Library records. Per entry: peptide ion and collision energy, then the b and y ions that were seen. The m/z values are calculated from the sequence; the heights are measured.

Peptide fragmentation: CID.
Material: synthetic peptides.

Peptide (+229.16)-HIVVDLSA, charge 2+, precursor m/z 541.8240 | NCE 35
177.087 4 y2
290.171 5 y3
339.729 4 b4++
367.229 1 b1
397.242 100 b5++
405.198 3 y4
453.784 58 b6++
480.313 4 b2
497.300 76 b7++
504.266 4 y5
579.382 14 b3
678.450 19 b4
793.477 21 b5
906.561 13 b6

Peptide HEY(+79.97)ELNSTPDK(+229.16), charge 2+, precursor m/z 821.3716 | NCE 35
267.109 5 b2
376.276 48 y1
433.658 3 b6++
445.743 5 y6++
491.303 4 y2
502.285 3 y7++
510.138 10 b3
527.698 2 b8++
566.806 1 y8++
576.224 5 b9++
588.355 100 y3
633.737 4 b10++
639.181 22 b4
688.321 7 y9++
689.403 26 y4
752.265 25 b5
752.842 14 y10++
776.435 44 y5
866.308 25 b6
890.478 29 y6
953.340 9 b7
1003.562 14 y7
1054.388 15 b8
1132.605 13 y8
1151.441 2 b9
1266.467 18 b10
1375.634 11 y9

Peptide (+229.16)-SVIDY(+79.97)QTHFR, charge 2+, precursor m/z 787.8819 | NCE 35
317.202 13 b1
322.187 9 y2
344.680 2 y5++
416.271 22 b2
459.246 11 y3
529.355 13 b3
560.294 9 y4
627.292 7 b8++
629.784 3 y9++
644.382 100 b4
688.353 8 y5
700.826 12 b9++
887.411 5 b5
931.382 77 y6
1015.470 9 b6
1046.409 15 y7
1116.518 3 b7
1159.493 23 y8
1253.577 6 b8
1258.562 8 y9
1400.645 10 b9

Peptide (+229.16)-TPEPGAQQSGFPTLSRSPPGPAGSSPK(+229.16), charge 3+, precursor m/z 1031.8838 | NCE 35
331.218 8 b1
376.276 3 y1
465.266 1 y8++
473.328 14 y2
513.793 2 y9++
557.313 25 b3
560.361 5 y3
562.319 7 y10++
647.393 2 y4
704.414 6 y5
727.402 6 y13++
775.451 3 y6
782.425 4 b6
783.944 3 y14++
834.468 1 y15++
872.504 8 y7
882.994 11 y16++
910.483 4 b7
929.525 6 y8
942.494 4 b16++
985.039 9 y18++
986.010 15 b17++
1038.542 1 b8
1083.063 3 b19++
1092.584 8 y20++
1111.574 7 b20++
1123.631 22 y10
1125.574 1 b9
1156.613 3 y21++
1182.595 3 b10
1192.132 5 y22++
1195.619 3 b22++
1210.663 5 y11
1220.643 4 y23++
1224.130 3 b23++
1267.646 5 b24++
1269.169 93 y24++
1311.161 11 b25++
1329.664 9 b11
1333.690 3 y25++
1359.688 1 b26++
1366.764 3 y12
1382.217 100 y26++
1453.796 4 y13
1566.880 2 y14
1640.848 4 b14
1764.981 8 y16

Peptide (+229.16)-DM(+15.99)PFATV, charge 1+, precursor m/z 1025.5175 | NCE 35
345.197 56 b1
492.233 51 b2
534.292 11 y5
589.285 4 b3
681.328 12 y6
736.354 42 b4
807.391 99 b5
908.439 100 b6

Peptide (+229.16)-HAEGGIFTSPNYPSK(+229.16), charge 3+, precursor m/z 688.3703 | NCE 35
280.684 4 y3++
341.180 1 b5++
362.216 4 y4++
376.276 15 y1
397.722 7 b6++
463.308 9 y2
467.763 51 y6++
471.256 11 b7++
511.279 14 y7++
521.780 9 b8++
560.361 83 y3
561.803 31 y8++
565.296 10 b9++
567.309 1 b3
624.330 1 b4
635.337 6 y9++
670.843 36 b11++
681.352 3 b5
723.424 9 y4
748.901 3 y12++
752.375 100 b12++
794.436 9 b6
800.901 3 b13++
813.422 2 y13++
837.467 3 y5
844.418 2 b14++
848.941 1 y14++
934.520 24 y6
941.504 7 b7
1021.552 4 y7
1042.552 4 b8
1122.599 2 y8
1129.584 14 b9

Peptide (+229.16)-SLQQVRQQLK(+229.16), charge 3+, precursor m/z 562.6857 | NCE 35
317.202 23 b1
376.276 100 y1
430.286 48 b2
451.293 12 y5++
471.290 86 b6++
489.360 79 y2
500.827 23 y6++
535.319 17 b7++
558.345 11 b3
599.349 52 b8++
617.418 40 y3
628.885 39 y8++
655.891 37 b9++
685.427 62 y9++
686.403 92 b4
745.477 61 y4
785.472 39 b5
901.578 3 y5
941.573 3 b6
1000.646 1 y6
1069.632 1 b7
1128.705 2 y7
1197.690 1 b8
1310.774 3 b9

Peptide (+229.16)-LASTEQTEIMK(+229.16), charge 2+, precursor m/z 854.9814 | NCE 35
343.254 60 b1
376.276 81 y1
414.291 57 b2
489.778 8 y6++
501.323 46 b3
507.316 99 y2
554.299 1 y7++
602.371 37 b4
620.400 98 y3
731.414 89 b5
749.443 44 y4
850.491 9 y5
859.472 15 b6
960.520 50 b7
978.549 56 y6
1089.562 100 b8
1107.592 50 y7
1202.647 75 b9
1208.639 39 y8
1295.671 75 y9
1333.687 62 b10
1366.708 95 y10

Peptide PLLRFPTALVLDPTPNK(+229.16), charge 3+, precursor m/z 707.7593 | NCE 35
294.189 14 y3++
344.713 1 y4++
376.276 5 y1
393.240 30 y5++
448.771 1 b8++
450.753 7 y6++
490.319 5 y2
505.313 11 b9++
507.295 5 y7++
554.847 18 b10++
556.829 2 y8++
587.371 29 y3
611.390 13 b11++
613.371 2 y9++
627.398 1 b5
668.903 100 b12++
688.419 7 y4
699.414 1 y11++
717.429 1 b13++
767.953 13 b14++
785.472 37 y5
825.498 2 b7
873.501 4 b16++
896.535 2 b8
899.525 2 y14++
900.499 12 y6
1009.619 4 b9
1013.583 4 y7
1108.688 5 b10
1221.772 4 b11
1336.799 21 b12
1534.899 2 b14

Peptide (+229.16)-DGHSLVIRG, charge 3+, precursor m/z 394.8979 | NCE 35
173.116 12 y3++
232.140 1 y2
270.142 76 b3++
279.192 7 y5++
313.658 79 b4++
322.708 5 y6++
345.224 80 y3
370.200 41 b5++
402.219 26 b2
419.748 25 y8++
444.293 100 y4
476.277 2 b7++
539.278 27 b3
557.377 51 y5
626.310 12 b4
644.409 48 y6

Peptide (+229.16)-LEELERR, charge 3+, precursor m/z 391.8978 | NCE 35
166.114 53 y2++
175.119 25 y1
230.635 6 y3++
287.177 100 y4++
331.220 6 y2
343.254 17 b1
351.698 53 y5++
416.220 4 y6++
460.263 5 y3
472.297 48 b2
500.287 30 b6++
573.347 6 y4
601.339 55 b3
714.424 5 b4
843.466 19 b5

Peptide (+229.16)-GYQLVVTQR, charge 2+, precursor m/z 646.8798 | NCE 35
252.150 3 y4++
287.192 13 b1
303.178 3 y2
404.225 17 y3
422.256 12 y7++
450.255 19 b2
503.294 30 y4
578.314 44 b3
602.362 26 y5
691.398 65 b4
715.446 28 y6
790.466 100 b5
843.505 24 y7
889.534 86 b6
990.582 23 b7
1006.568 13 y8
1118.641 19 b8

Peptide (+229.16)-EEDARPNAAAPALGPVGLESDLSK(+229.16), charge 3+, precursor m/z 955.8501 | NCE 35
359.213 4 b1
376.276 7 y1
415.714 1 b5++
463.308 15 y2
464.240 3 b6++
488.255 5 b2
576.392 34 y3
592.299 7 b9++
603.282 60 b3
627.817 15 b10++
637.364 6 y10++
665.874 5 y11++
674.319 2 b4
676.344 5 b11++
691.419 7 y4
711.862 31 b12++
722.416 2 y12++
768.404 27 b13++
778.451 28 y5
796.915 38 b14++
806.461 13 y14++
830.421 5 b5
841.980 3 y15++
845.442 9 b15++
877.498 1 y16++
894.976 24 b16++
907.493 24 y6
923.486 25 b17++
927.473 1 b6
980.029 13 b18++
1018.565 1 y19++
1020.577 7 y7
1044.550 24 b19++
1077.599 33 y8
1088.066 5 b20++
1096.615 4 y20++
1112.553 2 b8
1132.134 100 y21++
1145.579 41 b21++
1176.667 5 y9
1183.590 4 b9
1189.647 4 y22++
1202.121 7 b22++
1245.637 7 b23++
1254.169 3 y23++
1254.628 27 b10
1273.720 14 y10
1330.742 20 y11
1422.718 3 b12
1443.826 4 y12
1535.802 9 b13
1592.823 8 b14
1611.916 4 y14
1682.953 1 y15
1788.944 1 b16

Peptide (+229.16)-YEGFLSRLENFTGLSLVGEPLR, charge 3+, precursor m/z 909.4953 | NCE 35
288.203 1 y2
385.256 34 y3
392.240 1 y7++
393.234 8 b1
514.298 3 y4
520.809 1 y10++
522.276 16 b2
541.795 16 b7++
571.320 19 y5
579.298 6 b3
598.337 8 b8++
644.867 2 y12++
662.859 39 b9++
670.388 16 y6
701.888 2 y13++
719.880 17 b10++
726.366 12 b4
766.409 4 y14++
783.472 11 y7
793.414 4 b11++
822.951 5 y15++
839.450 17 b5
843.938 19 b12++
870.504 28 y8
872.449 21 b13++
901.002 15 y16++
926.482 7 b6
928.991 16 b14++
944.518 13 y17++
972.507 39 b15++
983.588 10 y9
1001.060 6 y18++
1029.049 23 b16++
1040.610 24 y10
1074.594 5 y19++
1078.583 17 b17++
1082.583 2 b7
1103.105 51 y20++
1107.094 25 b18++
1141.658 19 y11
1167.626 26 y21++
1171.615 100 b19++
1195.667 2 b8
1220.141 6 b20++
1276.684 48 b21++
1288.726 13 y12
1324.710 3 b9
1402.769 25 y13
1531.812 3 y14
1585.821 1 b11
1644.896 4 y15
1856.974 1 b14